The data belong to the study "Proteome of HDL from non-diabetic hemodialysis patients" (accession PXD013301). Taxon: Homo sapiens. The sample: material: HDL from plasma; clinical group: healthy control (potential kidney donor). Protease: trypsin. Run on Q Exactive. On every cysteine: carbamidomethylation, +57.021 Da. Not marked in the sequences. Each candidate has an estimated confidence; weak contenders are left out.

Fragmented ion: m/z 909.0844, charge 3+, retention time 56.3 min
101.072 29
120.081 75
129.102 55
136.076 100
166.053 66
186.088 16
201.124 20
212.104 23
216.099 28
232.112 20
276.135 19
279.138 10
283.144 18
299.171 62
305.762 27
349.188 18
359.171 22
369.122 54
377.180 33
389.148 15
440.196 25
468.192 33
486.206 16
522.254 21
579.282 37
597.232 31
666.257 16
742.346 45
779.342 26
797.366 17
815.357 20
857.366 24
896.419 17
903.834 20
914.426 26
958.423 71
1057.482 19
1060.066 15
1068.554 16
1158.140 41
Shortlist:
1. EPCVESLVSQYFQTVTDYGKDLM[Oxidation] (0.99)
Modifications: oxidation on M23
Elemental formula: C119H181N27O42S2
Precursor mass error: +0.5 ppm
Bonds covered: 11 of 22
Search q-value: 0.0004
Protein match: Apolipoprotein A-II (APOA2, P02652)
Protein's organism: Homo sapiens
Measured neutral mass: 2724.231 Da
Termini: one end was not made by the enzyme
Order taken from the database: E1-V4, E5-L7, S9-T14, K20-D21
Fragment annotation:
101.072 29 Q immonium
120.081 75 F immonium
129.102 55 n/a
136.076 100 Y immonium
166.053 66 y1
186.088 16 n/a
201.124 20 int. SL
212.104 23 n/a
216.099 28 int. SQ
232.112 20 n/a
276.135 19 int. FQ
279.138 10 y2
283.144 18 n/a
299.171 62 n/a
305.762 27 n/a
349.188 18 int. YGK
359.171 22 int. FQT-H2O
369.122 54 b3-H2O
377.180 33 int. FQT
389.148 15 int. CVE
440.196 25 n/a
468.192 33 b4-H2O
486.206 16 b4
522.254 21 y4
579.282 37 y5
597.232 31 b5-H2O
666.257 16 n/a
742.346 45 y6
779.342 26 n/a
797.366 17 n/a
815.357 20 b7
857.366 24 y7
896.419 17 b8-H2O
903.834 20 n/a
914.426 26 b8
958.423 71 y8
1057.482 19 y9
1060.066 15 n/a
1068.554 16 n/a
1158.140 41 n/a